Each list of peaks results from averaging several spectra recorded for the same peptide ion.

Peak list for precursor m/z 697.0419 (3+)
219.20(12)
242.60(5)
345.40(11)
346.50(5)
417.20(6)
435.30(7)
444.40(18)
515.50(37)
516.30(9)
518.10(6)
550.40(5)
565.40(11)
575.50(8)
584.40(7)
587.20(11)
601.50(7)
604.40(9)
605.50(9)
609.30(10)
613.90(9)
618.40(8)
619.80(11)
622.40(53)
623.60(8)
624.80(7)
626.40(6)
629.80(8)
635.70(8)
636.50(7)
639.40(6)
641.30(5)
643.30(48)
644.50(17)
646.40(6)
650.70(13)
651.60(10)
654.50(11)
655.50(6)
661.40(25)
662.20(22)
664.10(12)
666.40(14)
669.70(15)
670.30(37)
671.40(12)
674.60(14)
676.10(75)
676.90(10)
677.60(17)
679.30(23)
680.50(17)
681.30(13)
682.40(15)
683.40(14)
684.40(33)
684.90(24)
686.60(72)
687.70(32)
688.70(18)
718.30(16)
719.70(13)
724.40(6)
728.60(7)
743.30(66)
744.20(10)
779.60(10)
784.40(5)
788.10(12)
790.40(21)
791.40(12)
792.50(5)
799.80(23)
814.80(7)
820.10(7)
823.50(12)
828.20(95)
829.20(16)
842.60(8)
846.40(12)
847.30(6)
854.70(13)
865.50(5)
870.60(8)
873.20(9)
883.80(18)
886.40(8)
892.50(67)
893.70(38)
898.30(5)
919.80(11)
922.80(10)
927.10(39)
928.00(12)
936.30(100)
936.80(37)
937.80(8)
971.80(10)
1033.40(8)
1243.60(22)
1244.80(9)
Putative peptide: M(+15.99)ASEGILKPLNEFQAVVAR
Assignment confidence: 99%
Close rivals: nothing close
Chemical formula: C92H153N25O28S
Share of listed intensity explained: 40%
Protein: Myosin-52 (myo52, O94477)
Organism: Schizosaccharomyces pombe
Peak identities:
936.30 y17^2
828.20 y15^2
686.60 y12^2
892.50 y16^2
743.30 y13^2
622.40 y11^2
643.30 y6
927.10 y17-H2O^2
1243.60 y11
790.40 y7
718.30 b7
788.10 b14^2
846.40 b8
791.40 y7 M+1
823.50 b15^2
587.20 b6-H2O
971.80 y18^2
873.20 b16^2
1033.40 y9
847.30 b8 M+1
626.40 y6-NH3
641.30 b12-H2O^2

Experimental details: The sample analysed here came from Schizosaccharomyces pombe. Peptide fragmentation: CID. Fragment tolerance: 0.5 m/z.